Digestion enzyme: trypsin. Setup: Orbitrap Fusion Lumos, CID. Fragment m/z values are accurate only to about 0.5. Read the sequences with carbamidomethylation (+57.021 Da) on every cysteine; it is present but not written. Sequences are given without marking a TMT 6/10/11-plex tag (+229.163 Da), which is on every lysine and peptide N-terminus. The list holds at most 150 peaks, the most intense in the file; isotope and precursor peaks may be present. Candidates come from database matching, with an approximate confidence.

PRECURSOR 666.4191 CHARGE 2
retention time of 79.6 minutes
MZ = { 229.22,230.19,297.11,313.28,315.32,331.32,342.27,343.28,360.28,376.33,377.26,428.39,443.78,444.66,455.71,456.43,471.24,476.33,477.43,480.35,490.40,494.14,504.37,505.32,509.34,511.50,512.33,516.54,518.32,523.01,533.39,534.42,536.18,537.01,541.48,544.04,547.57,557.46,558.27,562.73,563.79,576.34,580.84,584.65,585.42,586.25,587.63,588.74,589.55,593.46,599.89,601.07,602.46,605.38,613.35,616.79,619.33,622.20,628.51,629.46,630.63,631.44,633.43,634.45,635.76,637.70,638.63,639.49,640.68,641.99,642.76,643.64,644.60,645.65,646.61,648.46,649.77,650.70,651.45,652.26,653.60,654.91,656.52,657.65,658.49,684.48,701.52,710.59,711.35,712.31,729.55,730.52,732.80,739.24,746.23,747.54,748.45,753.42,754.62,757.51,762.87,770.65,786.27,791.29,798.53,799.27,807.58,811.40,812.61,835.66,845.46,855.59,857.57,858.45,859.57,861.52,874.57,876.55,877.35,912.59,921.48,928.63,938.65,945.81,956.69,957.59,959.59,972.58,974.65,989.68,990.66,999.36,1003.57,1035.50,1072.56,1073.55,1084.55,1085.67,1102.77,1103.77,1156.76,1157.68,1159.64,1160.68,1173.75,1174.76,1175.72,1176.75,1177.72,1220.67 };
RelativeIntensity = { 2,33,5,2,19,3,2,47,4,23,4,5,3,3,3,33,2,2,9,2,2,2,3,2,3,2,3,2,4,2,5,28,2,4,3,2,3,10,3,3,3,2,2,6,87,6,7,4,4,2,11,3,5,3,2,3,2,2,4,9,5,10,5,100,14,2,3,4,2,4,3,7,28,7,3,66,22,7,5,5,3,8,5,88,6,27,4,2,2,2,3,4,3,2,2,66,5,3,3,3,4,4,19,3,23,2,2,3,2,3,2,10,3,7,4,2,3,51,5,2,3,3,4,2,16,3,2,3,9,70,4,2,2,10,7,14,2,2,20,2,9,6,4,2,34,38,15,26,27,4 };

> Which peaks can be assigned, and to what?
y1 376.33 | y2 477.43 | y3 534.42 | y4 648.46 | y5 747.54 | y6 876.55 | y7 989.68 | b1 343.28 | b2 456.43 | b3 585.42 | b4 684.48 | b5 798.53 | b6 855.59 | b7 956.69 | y4-NH3 631.44 | y5-NH3 730.52 | y7-NH3 972.58 | b7-H2O 938.65 | a1 315.32 | a2 428.39 | a3 557.46 | precursor-H2O 2+ 657.65 | y1 isotope 377.26 | b3 isotope 586.25 | y5 isotope 748.45 | b7 isotope 957.59 | y7 isotope 990.66

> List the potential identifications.
#1 LLEVNGTK [99%]

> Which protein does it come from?
Phosphatidylinositol-3,5-bisphosphate 3-phosphatase MTMR6 (MTMR6, Q9Y217), residues 284 to 291.